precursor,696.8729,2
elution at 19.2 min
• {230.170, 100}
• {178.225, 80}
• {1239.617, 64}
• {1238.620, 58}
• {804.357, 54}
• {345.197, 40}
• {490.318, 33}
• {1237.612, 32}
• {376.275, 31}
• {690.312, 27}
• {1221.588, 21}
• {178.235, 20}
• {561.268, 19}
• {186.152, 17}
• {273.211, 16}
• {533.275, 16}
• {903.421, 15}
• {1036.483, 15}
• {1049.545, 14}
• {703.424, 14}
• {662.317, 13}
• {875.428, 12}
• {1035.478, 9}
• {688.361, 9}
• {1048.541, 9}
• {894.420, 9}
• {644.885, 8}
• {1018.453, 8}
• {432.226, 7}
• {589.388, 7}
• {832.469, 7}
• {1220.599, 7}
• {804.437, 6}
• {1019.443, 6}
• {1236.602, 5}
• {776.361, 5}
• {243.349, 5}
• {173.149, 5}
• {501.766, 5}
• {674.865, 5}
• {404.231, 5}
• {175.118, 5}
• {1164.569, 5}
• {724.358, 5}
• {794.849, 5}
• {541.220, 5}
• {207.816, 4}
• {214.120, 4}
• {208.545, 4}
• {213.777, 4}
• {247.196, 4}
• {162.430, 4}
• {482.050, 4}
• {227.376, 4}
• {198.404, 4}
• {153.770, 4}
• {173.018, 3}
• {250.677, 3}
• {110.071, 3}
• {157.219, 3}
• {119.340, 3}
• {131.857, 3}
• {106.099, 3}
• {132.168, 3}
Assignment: [TMT6plex]-DSEENVNK[TMT6plex]
Conf.: 0.99
Other candidates: none close
Mods: a TMT 6/10/11-plex tag on the N-terminus and a TMT 6/10/11-plex tag on K8
Chemical formula: C52[13C]8H99N13[15N]2O22
Calculated monoisotopic mass: 1391.7298 Da
Matched intensity: 46%
Backbone bonds with an ion: 7 of 7
Taxon: Rattus norvegicus
Observed mass: 1391.731 Da
Labelled peaks: intact tag at 230.17; b1+ at 345.20; y1+ at 376.28; a2+ at 404.23; b2+ at 432.23; y2+ at 490.32; a3+ at 533.28; b3+ at 561.27; y3+ at 589.39; a4+ at 662.32; parent-NH3++ at 688.36; b4+ at 690.31; y4+ at 703.42; a5+ at 776.36; b5+ at 804.36; y5+ at 832.47; a6+ at 875.43; b6+ at 903.42; y7+ at 1048.54

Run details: Sample organism: Rattus norvegicus. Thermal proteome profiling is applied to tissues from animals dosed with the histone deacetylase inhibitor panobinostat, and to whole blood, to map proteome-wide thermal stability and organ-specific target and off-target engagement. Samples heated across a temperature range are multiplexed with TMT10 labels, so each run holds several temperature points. Proteins were subjected to digestion with trypsin. Instrument: Q Exactive, HCD.